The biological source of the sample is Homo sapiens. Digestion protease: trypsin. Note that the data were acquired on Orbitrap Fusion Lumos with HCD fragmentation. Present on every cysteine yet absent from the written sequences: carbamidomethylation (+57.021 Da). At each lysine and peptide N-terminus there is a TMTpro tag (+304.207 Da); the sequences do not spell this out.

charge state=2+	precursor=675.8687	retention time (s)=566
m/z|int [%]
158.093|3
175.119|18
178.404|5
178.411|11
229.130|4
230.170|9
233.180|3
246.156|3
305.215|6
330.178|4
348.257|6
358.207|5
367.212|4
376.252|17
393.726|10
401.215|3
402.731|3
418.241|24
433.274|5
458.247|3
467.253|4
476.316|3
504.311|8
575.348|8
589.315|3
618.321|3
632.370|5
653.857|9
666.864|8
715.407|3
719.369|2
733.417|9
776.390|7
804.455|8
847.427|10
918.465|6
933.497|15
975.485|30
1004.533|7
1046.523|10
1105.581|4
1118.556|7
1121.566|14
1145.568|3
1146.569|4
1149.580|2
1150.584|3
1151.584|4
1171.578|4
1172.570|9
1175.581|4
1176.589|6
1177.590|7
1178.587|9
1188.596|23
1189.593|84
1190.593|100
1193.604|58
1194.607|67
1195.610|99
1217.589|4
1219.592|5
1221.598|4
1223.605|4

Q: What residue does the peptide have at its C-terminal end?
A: R, arginine.

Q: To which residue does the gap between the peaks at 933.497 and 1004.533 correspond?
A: Gap: 71.036 | Match: alanine (A) | Residue mass: 71.037

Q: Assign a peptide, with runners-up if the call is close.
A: AGAAGTAEATAR (confidence 99%)

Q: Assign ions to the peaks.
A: 175.119 y1 | 246.156 y2 | 418.241 y4 | 618.321 y6 | 719.369 y7 | 776.390 y8 | 847.427 y9 | 918.465 y10 | 975.485 y11 | 376.252 b1 | 433.274 b2 | 504.311 b3 | 575.348 b4 | 632.370 b5 | 733.417 b6 | 804.455 b7 | 933.497 b8 | 1004.533 b9 | 1105.581 b10 | 158.093 y1-NH3 | 229.130 y2-NH3 | 330.178 y3-NH3 | 401.215 y4-NH3 | 715.407 b6-H2O | 348.257 a1 | 476.316 a3 | 666.864 parent-H2O(2+) | 305.215 tag ion

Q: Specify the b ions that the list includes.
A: b1, b2, b3, b4, b5, b6, b7, b8, b9 and b10.

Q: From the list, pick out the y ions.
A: y1, y2, y4, y6, y7, y8, y9, y10 and y11.

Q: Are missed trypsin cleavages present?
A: No site was missed.